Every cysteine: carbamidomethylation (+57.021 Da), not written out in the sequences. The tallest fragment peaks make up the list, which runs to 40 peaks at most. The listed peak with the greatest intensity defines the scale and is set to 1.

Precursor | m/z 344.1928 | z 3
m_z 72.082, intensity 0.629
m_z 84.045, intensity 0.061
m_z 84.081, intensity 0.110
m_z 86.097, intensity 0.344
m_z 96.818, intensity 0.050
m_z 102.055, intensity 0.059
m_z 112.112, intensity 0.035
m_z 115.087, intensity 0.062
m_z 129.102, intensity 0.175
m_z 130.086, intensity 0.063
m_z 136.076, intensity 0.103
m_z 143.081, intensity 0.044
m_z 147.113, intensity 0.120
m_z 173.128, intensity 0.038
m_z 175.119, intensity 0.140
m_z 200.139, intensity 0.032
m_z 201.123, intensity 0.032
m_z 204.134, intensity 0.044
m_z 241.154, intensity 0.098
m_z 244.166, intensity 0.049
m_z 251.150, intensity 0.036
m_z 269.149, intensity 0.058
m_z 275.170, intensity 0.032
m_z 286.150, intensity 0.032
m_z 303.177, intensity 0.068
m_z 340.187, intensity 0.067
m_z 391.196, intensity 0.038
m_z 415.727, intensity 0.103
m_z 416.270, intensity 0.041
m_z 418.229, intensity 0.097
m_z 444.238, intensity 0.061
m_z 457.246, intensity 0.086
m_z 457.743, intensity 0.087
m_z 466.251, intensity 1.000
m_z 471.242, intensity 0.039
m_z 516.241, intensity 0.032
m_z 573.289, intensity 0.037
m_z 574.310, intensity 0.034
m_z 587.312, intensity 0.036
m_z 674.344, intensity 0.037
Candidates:
1) VTREELQR [almost certain]
Bonds covered: 5 of 7 | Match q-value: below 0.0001 | Precursor neutral mass: 1029.557 Da | Residues whose order the peaks leave open: E4-L6
Fragment ions:
  72.082 imm V
  84.045 imm E-H2O
  86.097 imm L/I
  102.055 imm E
  173.128 a2
  175.119 y1
  201.123 b2
  286.150 y2-NH3
  303.177 y2
  415.727 y6^2+
  457.246 y7-H2O^2+
  457.743 y7-NH3^2+
  466.251 y7^2+
  516.241 int TREE
  674.344 y5

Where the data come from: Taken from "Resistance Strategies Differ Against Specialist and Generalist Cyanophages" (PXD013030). Experimental condition: organism: Synechococcus; treatment: uninfected. Protease for the digest: trypsin. Instrument: Q Exactive (fragmentation by HCD).